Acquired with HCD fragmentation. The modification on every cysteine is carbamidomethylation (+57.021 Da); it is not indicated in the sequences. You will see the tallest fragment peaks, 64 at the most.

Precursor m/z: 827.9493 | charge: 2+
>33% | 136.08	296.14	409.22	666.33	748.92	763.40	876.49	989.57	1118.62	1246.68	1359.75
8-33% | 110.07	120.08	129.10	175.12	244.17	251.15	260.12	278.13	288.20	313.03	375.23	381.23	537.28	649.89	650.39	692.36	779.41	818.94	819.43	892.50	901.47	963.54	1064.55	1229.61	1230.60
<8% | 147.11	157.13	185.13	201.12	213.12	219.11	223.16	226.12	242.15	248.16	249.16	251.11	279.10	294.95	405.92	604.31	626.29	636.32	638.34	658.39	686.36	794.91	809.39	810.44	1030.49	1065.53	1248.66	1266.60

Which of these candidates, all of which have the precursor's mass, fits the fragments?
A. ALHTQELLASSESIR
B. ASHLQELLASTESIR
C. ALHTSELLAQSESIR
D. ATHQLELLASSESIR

It's B: ASHLQELLASTESIR.

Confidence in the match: 0.99
Peaks accounted for: {"imm H": 110.07, "internal-LA-CO": 157.13, "y1": 175.12, "internal-LA": 185.13, "internal-SI": 201.12, "internal-HL-CO": 223.16, "internal-LQ": 242.15, "internal-HL": 251.15, "b3-H2O": 278.13, "y2": 288.20, "b3": 296.14, "y3": 375.23, "a4": 381.23, "b4": 409.22, "b5": 537.28, "b6": 666.33, "y6": 692.36, "y13++": 748.92, "y7": 763.40, "b7": 779.41, "precursor-H2O++": 818.94, "precursor-NH3++": 819.43, "y8": 876.49, "b8": 892.50, "b9": 963.54, "y9": 989.57, "y10": 1118.62, "y11": 1246.68, "y12": 1359.75}